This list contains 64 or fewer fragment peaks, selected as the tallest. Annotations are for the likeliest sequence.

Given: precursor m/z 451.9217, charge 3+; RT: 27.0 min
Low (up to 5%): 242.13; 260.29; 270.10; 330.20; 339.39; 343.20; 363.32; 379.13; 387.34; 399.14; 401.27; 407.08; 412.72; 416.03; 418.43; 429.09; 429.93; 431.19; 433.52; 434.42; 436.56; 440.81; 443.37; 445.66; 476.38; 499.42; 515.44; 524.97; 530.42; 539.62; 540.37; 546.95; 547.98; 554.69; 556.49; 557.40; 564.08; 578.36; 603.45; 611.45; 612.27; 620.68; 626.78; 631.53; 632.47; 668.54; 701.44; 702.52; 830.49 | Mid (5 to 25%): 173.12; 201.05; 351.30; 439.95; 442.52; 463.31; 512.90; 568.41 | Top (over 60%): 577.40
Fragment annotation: 173.12 a_2, 201.05 b_2, 242.13 y_5²⁺, 330.20 b_3, 429.09 b_4, 429.93 b_4 isotope, 463.31 y_9²⁺, 512.90 y_10²⁺, 540.37 y_6, 577.40 y_11²⁺
Matches: {"TVEVTVK[Carbamidomethyl]GPGPGR": "70%", "anything else": "30%"}
Measured neutral mass: 1352.743 Da

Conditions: Sample: Staphylococcus aureus subsp. aureus str. Newman. Conditions of this sample: strain: Newman; material: cells; medium: chemically defined medium without methionine; treatment: methionine addition after methionine deprivation; dose: 10 mM methionine; time: 240 min after methionine addition; method: Orbitrap Elite, label-free. Proteolysis was carried out with trypsin. Ions fragmented via CID. The fragment scans are low resolution (about ±0.5 m/z).